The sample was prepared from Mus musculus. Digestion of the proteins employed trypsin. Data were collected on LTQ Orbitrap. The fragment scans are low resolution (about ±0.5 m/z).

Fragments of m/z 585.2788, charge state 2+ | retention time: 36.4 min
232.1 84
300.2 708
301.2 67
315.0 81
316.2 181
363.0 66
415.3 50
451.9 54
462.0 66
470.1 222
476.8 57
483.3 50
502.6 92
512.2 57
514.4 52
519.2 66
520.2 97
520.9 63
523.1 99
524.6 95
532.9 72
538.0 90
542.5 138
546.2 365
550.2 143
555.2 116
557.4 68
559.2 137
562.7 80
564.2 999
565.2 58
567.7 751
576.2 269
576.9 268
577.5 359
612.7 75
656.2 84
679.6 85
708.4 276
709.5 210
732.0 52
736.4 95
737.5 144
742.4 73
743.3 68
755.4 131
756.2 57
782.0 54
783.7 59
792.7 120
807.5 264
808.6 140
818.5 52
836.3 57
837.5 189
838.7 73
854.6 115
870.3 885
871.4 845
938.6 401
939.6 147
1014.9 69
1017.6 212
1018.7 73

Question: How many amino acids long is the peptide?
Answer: Its length is 10 residues.

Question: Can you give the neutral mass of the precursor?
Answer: 1168.543 Da, i.e. (m/z − 1.00728) × 2.

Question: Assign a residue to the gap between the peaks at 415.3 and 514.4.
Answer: The residue matching the gap of 99.1 is valine (V), residue mass 99.1.

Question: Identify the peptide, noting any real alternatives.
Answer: AC[Carbamidomethyl]MVGHVDFK[Label:13C(6)]
How sure: 0.99

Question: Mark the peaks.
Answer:
| m/z | ion |
|---|---|
| 300.2 | y2 |
| 415.3 | y3 |
| 514.4 | y4 |
| 708.4 | y6 |
| 807.5 | y7 |
| 938.6 | y8 |
| 470.1 | y8²⁺ |
| 232.1 | b2 |
| 363.0 | b3 |
| 519.2 | b5 |
| 656.2 | b6 |
| 755.4 | b7 |
| 870.3 | b8 |
| 1017.6 | b9 |
| 737.5 | b7-H2O |
| 576.2 | precursor-H2O²⁺ |
| 808.6 | y7 M+1 |
| 939.6 | y8 M+1 |
| 1018.7 | b9 M+1 |

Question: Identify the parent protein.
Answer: Dual E2 ubiquitin-conjugating enzyme/E3 ubiquitin-protein ligase BIRC6 (Birc6, O88738), residues 1102 to 1111.

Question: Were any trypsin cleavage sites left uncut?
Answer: No missed cleavages.